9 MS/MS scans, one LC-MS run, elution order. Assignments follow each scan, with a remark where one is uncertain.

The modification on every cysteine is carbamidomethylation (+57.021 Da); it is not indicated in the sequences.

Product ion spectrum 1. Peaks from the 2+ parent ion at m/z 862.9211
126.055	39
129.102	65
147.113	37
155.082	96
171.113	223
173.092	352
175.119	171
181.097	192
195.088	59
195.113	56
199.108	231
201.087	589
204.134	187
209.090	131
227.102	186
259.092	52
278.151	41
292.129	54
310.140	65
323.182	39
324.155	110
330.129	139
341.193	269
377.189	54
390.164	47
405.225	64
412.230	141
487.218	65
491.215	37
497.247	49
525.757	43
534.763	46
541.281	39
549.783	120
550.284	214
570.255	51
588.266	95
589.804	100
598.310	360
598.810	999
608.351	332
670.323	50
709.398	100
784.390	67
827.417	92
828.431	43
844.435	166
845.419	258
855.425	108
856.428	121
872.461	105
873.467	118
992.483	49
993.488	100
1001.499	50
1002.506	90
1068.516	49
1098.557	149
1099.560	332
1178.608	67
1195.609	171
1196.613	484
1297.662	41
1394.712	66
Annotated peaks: 129.102 (y1-H2O), 147.113 (y1), 173.092 (a2), 201.087 (b2), 204.134 (y2), 323.182 (y3-H2O), 324.155 (int PPE), 330.129 (b3), 341.193 (y3), 390.164 (int PEY), 405.225 (int PVAH), 412.230 (y4), 487.218 (int PPEY), 491.215 (int PEYT), 549.783 (y10^2), 550.284 (y10^2 13C), 588.266 (int PPEYT), 598.310 (y11^2), 598.810 (y11^2 13C), 608.351 (y6), 709.398 (y7), 872.461 (y8), 873.467 (y8 13C), 1001.499 (y9), 1002.506 (y9 13C), 1098.557 (y10), 1099.560 (y10 13C), 1195.609 (y11), 1196.613 (y11 13C)
Best candidate: AEEPTPPEYTPVAHGK via the M+2 peak
Estimated probability: 99%
Mods: none; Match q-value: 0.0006; Measured neutral mass: 1723.828 Da (M+2 peak)

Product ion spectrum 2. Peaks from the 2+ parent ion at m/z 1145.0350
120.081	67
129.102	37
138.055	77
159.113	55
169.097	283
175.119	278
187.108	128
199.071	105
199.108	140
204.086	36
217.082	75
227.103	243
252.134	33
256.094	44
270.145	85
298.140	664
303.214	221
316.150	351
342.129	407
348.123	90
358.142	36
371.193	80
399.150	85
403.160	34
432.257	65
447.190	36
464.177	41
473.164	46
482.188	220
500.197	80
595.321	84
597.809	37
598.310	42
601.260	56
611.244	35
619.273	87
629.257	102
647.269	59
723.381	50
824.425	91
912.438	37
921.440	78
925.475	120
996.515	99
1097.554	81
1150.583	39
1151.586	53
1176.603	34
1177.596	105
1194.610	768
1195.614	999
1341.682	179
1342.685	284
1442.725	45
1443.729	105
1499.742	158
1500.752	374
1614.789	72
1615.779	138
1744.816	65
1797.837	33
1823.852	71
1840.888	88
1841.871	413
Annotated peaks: 120.081 (imm F), 159.113 (a2), 169.097 (b2-H2O), 175.119 (y1), 187.108 (b2), 199.071 (int SE-H2O), 199.108 (int PT), 217.082 (int SE), 227.103 (int PE), 252.134 (int PTA-H2O), 270.145 (int PTA), 298.140 (b3-H2O), 303.214 (y2), 316.150 (b3), 342.129 (int PED), 348.123 (int SEM), 358.142 (int EMP), 371.193 (int PTAT), 399.150 (int PEDG), 432.257 (y3), 447.190 (b4), 500.197 (int PEDGT), 595.321 (y4), 597.809 (y10^2), 598.310 (y10^2 13C), 647.269 (int PEDGTF), 723.381 (y5), 824.425 (y6), 925.475 (y7), 996.515 (y8), 1097.554 (y9), 1176.603 (y10-H2O), 1177.596 (y10-NH3), 1194.610 (y10), 1195.614 (y10 13C), 1341.682 (y11), 1342.685 (y11 13C), 1442.725 (y12), 1443.729 (y12 13C), 1499.742 (y13), 1500.752 (y13 13C), 1614.789 (y14), 1615.779 (y14 13C), 1823.852 (y16-NH3), 1840.888 (y16)
Best candidate: VSEMPEDGTFPTATTQYEKR via the M+2 peak
Estimated probability: 99%
Mods: none; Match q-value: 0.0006; Measured neutral mass: 2288.055 Da (M+2 peak)

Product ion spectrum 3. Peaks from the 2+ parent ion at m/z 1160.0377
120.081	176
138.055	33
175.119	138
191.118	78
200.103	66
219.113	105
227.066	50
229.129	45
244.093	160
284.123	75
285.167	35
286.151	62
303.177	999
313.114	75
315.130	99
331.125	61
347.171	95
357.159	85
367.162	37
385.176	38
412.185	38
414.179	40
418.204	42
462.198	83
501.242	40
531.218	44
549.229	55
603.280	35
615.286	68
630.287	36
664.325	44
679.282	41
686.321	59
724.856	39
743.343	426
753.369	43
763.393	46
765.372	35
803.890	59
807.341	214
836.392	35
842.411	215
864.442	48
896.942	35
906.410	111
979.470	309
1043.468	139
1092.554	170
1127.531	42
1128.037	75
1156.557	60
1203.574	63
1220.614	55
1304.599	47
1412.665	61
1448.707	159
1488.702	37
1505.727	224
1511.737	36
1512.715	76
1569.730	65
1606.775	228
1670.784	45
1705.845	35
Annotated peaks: 120.081 (imm F), 175.119 (y1), 191.118 (a2), 200.103 (int AQ), 219.113 (b2), 244.093 (int QD), 285.167 (y2-H2O), 286.151 (y2-NH3), 303.177 (y2), 313.114 (int QDS-H2O), 315.130 (int AQD), 331.125 (int QDS), 347.171 (b3), 357.159 (int PMQ), 414.179 (int GPMQ), 418.204 (y3), 462.198 (b4), 501.242 (y4-CH4SO), 531.218 (b5-H2O), 549.229 (b5), 615.286 (y5-CH4SO), 630.287 (b6-H2O), 679.282 (y5), 686.321 (y6-CH4SO), 743.343 (y7-CH4SO), 807.341 (y7), 842.411 (y8-CH4SO), 906.410 (y8), 979.470 (y9-CH4SO), 1043.468 (y9), 1092.554 (y10-CH4SO), 1127.531 (p-CH4SO^2), 1128.037 (p-CH4SO^2 13C), 1156.557 (y10), 1220.614 (y11-CH4SO), 1412.665 (b13), 1448.707 (y13-CH4SO), 1505.727 (y14-CH4SO), 1511.737 (b14), 1512.715 (y13), 1569.730 (y14), 1606.775 (y15-CH4SO), 1670.784 (y15), 1705.845 (y16-CH4SO)
Best candidate: FAQDSVTGPMQLHVGANM[Oxidation]DQR via the M+1 peak
Estimated probability: 99%
Mods: oxidation on M18; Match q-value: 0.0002; Measured neutral mass: 2318.061 Da (M+1 peak)

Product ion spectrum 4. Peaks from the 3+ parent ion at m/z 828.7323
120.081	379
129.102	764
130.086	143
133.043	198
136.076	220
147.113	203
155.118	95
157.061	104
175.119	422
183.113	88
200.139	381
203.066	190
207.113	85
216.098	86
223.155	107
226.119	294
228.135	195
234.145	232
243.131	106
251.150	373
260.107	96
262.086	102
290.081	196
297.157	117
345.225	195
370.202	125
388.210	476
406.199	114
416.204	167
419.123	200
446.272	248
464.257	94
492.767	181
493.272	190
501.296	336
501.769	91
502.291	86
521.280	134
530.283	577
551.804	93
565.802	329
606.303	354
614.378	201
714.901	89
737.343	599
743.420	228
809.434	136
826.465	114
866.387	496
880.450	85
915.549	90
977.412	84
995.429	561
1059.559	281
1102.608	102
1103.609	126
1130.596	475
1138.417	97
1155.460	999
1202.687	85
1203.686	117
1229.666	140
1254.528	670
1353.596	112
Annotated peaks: 133.043 (imm C(cam)), 175.119 (y1), 216.098 (int TGG), 223.155 (a2), 228.135 (int GAV), 251.150 (b2), 260.107 (int VC), 262.086 (int CT), 290.081 (int CE), 345.225 (y3), 370.202 (b3-H2O), 388.210 (b3), 419.123 (int CEE), 446.272 (y4), 464.257 (b8-H2O^2), 492.767 (b9-H2O^2), 493.272 (b9-H2O^2 13C), 501.296 (b4), 501.769 (b9^2), 521.280 (b10-H2O^2), 530.283 (b10^2), 565.802 (b11^2), 606.303 (y5), 614.378 (b5), 737.343 (y6), 743.420 (b6), 826.465 (b7-H2O), 866.387 (y7), 977.412 (y8-H2O), 995.429 (y8), 1059.559 (b10), 1102.608 (a11), 1103.609 (a11 13C), 1130.596 (b11), 1155.460 (y9), 1229.666 (b12), 1254.528 (y10), 1353.596 (y11)
Best candidate: IHHIIETTGGAVVCEEMCTGIR via the M+1 peak
Estimated probability: 99%
Mods: only the fixed ones; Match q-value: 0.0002; Measured neutral mass: 2483.175 Da (M+1 peak)

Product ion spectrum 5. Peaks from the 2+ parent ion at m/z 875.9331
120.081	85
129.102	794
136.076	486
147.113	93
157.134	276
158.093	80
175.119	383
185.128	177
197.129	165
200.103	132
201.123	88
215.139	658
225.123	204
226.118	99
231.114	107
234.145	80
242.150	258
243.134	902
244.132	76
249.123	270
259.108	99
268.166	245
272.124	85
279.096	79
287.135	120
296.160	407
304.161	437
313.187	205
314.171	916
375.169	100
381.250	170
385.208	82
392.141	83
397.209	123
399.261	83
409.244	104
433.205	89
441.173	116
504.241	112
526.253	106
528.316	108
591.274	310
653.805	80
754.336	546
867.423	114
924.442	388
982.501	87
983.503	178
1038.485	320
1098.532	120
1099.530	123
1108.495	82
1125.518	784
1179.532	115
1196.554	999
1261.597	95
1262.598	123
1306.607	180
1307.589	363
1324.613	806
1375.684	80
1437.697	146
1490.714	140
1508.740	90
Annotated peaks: no ion series assigned
Best candidate: no reliable match
Measured neutral mass: 1749.852 Da

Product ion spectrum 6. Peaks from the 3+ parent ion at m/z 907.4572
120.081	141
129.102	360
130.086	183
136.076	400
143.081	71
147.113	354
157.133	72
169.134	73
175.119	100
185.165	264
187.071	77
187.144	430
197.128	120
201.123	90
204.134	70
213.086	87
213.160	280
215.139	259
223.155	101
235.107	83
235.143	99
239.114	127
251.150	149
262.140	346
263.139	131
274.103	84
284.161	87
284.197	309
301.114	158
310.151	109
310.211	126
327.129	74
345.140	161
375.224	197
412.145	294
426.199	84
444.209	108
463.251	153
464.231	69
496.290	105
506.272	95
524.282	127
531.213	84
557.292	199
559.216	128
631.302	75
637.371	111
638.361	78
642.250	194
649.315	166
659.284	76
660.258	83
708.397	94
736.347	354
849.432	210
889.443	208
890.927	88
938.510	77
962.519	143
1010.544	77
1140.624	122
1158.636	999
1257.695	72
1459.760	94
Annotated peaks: 129.102 (y1-H2O), 130.086 (y1-NH3), 136.076 (imm Y), 147.113 (y1), 187.144 (a2), 197.128 (b2-H2O), 215.139 (b2), 262.140 (y2), 310.151 (int ATH), 375.224 (y3), 496.290 (a5), 506.272 (b5-H2O), 524.282 (b5), 637.371 (b6), 708.397 (y6), 938.510 (y8)
Best candidate: TIATHLSTLSNDSTEHAMVGYILDK via the M+3 peak
Estimated probability: 85%
Mods: none; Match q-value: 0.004; Measured neutral mass: 2719.350 Da (M+3 peak)

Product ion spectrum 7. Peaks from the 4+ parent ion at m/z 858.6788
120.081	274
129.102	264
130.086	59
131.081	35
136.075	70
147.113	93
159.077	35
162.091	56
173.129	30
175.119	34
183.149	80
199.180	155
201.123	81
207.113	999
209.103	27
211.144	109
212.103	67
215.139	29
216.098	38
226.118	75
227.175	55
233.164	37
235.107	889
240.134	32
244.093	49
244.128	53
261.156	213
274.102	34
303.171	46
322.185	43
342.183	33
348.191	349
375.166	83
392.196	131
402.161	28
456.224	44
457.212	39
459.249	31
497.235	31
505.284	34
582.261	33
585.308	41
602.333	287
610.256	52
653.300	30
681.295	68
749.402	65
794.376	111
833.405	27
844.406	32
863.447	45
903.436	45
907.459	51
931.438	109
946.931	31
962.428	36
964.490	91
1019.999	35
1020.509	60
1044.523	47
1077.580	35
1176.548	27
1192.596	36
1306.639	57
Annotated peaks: 120.081 (imm F), 129.102 (y1-H2O), 130.086 (y1-NH3), 131.081 (y2^2), 136.075 (imm Y), 147.113 (y1), 159.077 (int SA), 173.129 (int IS-CO), 183.149 (int PL-CO), 199.180 (int LI-CO), 201.123 (int IS), 207.113 (a2), 209.103 (int AH), 211.144 (int PL), 212.103 (int PN), 215.139 (int IT), 216.098 (int TN), 227.175 (int LI), 235.107 (b2), 244.093 (int DQ), 244.128 (y2-NH3), 261.156 (y2), 274.102 (int SAD), 322.185 (int HAL), 342.183 (int PLM), 348.191 (b3), 375.166 (y3-NH3), 392.196 (y3), 402.161 (int SADQ), 456.224 (int PLMN), 459.249 (int HALH), 505.284 (y4), 585.308 (y5-NH3), 602.333 (y5), 749.402 (y6), 863.447 (y7), 964.490 (y8), 1019.999 (y17^2), 1020.509 (y17^2 13C), 1077.580 (y9), 1192.596 (y10), 1306.639 (y11)
Best candidate: SFLISADQAHALHPNYTEKNDITNFPLMNK via the M+2 peak
Estimated probability: 90%
Mods: none; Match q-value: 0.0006; Measured neutral mass: 3430.686 Da (M+2 peak)

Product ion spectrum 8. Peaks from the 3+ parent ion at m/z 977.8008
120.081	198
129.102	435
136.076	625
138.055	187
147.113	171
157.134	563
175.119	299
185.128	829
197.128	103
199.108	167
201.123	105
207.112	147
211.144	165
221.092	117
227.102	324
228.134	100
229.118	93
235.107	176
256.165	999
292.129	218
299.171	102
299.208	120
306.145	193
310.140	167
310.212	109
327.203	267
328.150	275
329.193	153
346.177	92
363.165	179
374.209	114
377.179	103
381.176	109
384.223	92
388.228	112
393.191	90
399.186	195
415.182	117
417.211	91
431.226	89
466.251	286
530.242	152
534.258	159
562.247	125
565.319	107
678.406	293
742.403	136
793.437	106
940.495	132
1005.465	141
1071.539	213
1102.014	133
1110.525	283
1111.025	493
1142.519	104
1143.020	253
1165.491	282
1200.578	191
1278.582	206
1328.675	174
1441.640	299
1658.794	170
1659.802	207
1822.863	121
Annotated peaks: 120.081 (imm F), 136.076 (imm Y), 157.134 (a2), 175.119 (y1), 185.128 (b2), 256.165 (b3), 292.129 (int AYG), 299.208 (a4), 306.145 (int AAY), 310.140 (int PET-H2O), 327.203 (b4), 328.150 (int PET), 329.193 (y3-CH4SO), 363.165 (int AAYG), 393.191 (y3), 399.186 (int PETA), 417.211 (int YGVP), 466.251 (y4-CH4SO), 562.247 (int PETAY), 565.319 (y5-CH4SO), 678.406 (y6-CH4SO), 742.403 (y6), 940.495 (y8-CH4SO), 1071.539 (y9-CH4SO), 1110.525 (y19-CH4SO^2), 1111.025 (y19-CH4SO^2 13C), 1142.519 (y19^2), 1143.020 (y19^2 13C), 1200.578 (b22^2), 1328.675 (y11-CH4SO), 1658.794 (y14-CH4SO), 1659.802 (y14-CH4SO 13C)
Best candidate: ALAAYGVPETAYSNEKEMFDLVHAM[Oxidation]R via the M+2 peak
Estimated probability: 85%
Mods: oxidation on M25; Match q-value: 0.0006; Measured neutral mass: 2930.381 Da (M+2 peak)

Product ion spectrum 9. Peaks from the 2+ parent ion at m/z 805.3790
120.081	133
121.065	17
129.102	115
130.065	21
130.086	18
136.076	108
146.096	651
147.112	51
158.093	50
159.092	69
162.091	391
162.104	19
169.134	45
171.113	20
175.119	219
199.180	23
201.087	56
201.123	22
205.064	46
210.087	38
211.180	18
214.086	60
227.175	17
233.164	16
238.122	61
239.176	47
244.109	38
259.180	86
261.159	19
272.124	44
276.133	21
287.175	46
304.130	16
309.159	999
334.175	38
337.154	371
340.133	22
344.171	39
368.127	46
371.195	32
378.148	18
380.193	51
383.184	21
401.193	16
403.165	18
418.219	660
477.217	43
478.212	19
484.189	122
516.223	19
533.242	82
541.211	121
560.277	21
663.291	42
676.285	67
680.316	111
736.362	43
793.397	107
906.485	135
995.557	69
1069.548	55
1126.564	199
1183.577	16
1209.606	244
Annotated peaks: 120.081 (imm F), 136.076 (imm Y), 158.093 (y1-NH3), 159.092 (imm W), 162.091 (a1), 175.119 (y1), 199.180 (int LL-CO), 205.064 (int M[Oxidation]G), 227.175 (int LL), 233.164 (int LF-CO), 244.109 (int GW), 261.159 (int LF), 309.159 (a2), 334.175 (int GYL), 337.154 (b2), 344.171 (y2-NH3), 368.127 (int M[Oxidation]GY), 401.193 (y3-NH3), 418.219 (y3), 484.189 (b3), 516.223 (y4-NH3), 533.242 (y4), 541.211 (b4), 663.291 (y5-NH3), 680.316 (y5), 793.397 (y6), 906.485 (y7), 1069.548 (y8), 1126.564 (y9), 1209.606 (y10-CH4SO)
Best candidate: [Delta:H(2)C(2)]-YFM[Oxidation]GYLLFDGWR
Estimated probability: 90%
Mods: an acetaldehyde adduct on the N-terminus and oxidation on M3; Precursor error: -0.0 ppm; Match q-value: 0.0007; Measured neutral mass: 1608.743 Da

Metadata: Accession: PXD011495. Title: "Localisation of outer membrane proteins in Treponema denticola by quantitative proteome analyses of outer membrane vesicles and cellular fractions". The sample analysed here came from Treponema denticola ATCC 35405. Conditions of this sample: strain: ATCC 35405. Proteins were digested with trypsin. Instrument = Q Exactive.